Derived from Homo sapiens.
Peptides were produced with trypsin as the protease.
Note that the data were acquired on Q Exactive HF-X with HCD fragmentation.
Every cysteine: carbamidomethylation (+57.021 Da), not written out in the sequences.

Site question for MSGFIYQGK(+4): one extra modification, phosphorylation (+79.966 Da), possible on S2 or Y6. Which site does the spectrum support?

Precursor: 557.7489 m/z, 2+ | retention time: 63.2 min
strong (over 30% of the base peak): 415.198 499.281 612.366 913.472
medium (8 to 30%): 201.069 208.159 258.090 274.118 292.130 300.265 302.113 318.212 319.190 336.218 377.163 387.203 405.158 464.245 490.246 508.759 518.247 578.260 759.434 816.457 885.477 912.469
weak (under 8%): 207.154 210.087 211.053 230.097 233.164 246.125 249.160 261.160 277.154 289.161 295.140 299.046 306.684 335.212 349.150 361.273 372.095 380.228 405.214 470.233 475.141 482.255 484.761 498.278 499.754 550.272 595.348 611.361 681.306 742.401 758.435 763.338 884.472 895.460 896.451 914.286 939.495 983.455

S2 carries the modification: MS(ph)GFIYQGK(+4). The site that agrees with y4 at 499.281, y5 at 612.366 and y7 at 816.457 is S2 and not Y6.

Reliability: near certain, 99%
What each peak is:
201.069: b2-H3PO4
208.159: y2
233.164: internal-FI-CO
249.160: internal-IY-CO
258.090: b3-H3PO4
261.160: internal-FI
277.154: internal-IY
292.130: internal-YQ
299.046: b2
306.684: y5²⁺
319.190: y3-NH3
336.218: y3
349.150: internal-YQG
372.095: internal-S(ph)GF
405.158: b4-H3PO4
405.214: internal-IYQ
482.255: y4-NH3
499.281: y4
508.759: parent-H3PO4²⁺
518.247: b5-H3PO4
612.366: y5
681.306: b6-H3PO4
742.401: y6-NH3
759.434: y6
816.457: y7
885.477: y8-H3PO4
983.455: y8